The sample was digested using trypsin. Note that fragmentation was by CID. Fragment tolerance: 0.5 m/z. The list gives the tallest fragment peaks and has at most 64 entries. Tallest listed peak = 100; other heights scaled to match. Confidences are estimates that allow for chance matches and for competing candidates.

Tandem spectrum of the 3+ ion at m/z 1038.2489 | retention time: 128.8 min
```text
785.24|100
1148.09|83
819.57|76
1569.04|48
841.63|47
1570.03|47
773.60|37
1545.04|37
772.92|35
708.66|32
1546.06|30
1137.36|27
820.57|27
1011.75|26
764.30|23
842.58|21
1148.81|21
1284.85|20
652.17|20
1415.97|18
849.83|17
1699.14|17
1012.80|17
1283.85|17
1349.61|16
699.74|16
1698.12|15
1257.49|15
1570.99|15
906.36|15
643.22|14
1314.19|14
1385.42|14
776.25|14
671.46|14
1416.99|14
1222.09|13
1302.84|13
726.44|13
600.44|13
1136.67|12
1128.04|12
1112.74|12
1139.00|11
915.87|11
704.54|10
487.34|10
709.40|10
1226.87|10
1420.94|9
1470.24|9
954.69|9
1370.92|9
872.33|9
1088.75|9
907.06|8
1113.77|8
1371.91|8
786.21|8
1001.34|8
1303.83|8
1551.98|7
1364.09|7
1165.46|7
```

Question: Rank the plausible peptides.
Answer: DGTLK[TMTpro]PGDTIIEPTSGNTGIGLALAAAVR
Match confidence: high

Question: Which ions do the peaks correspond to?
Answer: y5 or b7^2+ at 487.34, y6 at 600.44, b10^2+ at 652.17, y7 at 671.46, b11^2+ at 708.66, b12^2+ at 772.92, y17^2+ at 785.24, b5 at 819.57, b5 13C at 820.57, y9 at 841.63, y9 13C at 842.58, y18^2+ at 849.83, b14^2+ at 872.33, y19^2+ at 906.36, b15^2+ at 915.87, y10 at 954.69, b17^2+ at 1001.34, y11 at 1011.75, y11 13C at 1012.80, b8 at 1088.75, y12 at 1112.74, y12 13C at 1113.77, b20^2+ at 1136.67, y24^2+ at 1148.09, b21^2+ at 1165.46, b22^2+ at 1222.09, y13 at 1226.87, b23^2+ at 1257.49, y14 at 1283.85, b10-H2O at 1284.85, b10 at 1302.84, b10 13C at 1303.83, b24^2+ at 1314.19, b25^2+ at 1349.61, y25^2+ at 1364.09, y15 at 1370.92, y15 13C at 1371.91, b11 at 1415.97, b11 13C at 1416.99, b28^2+ at 1470.24, b12 at 1545.04, b12 13C at 1546.06, y17-NH3 at 1551.98, y17 at 1569.04, y17 13C at 1570.03, y18 at 1698.12, y18 13C at 1699.14

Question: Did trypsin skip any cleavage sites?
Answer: Zero missed sites.

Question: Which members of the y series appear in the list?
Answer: y6, y7, y9, y10, y11, y12, y13, y14, y15, y17, y18, y19, y24 and y25.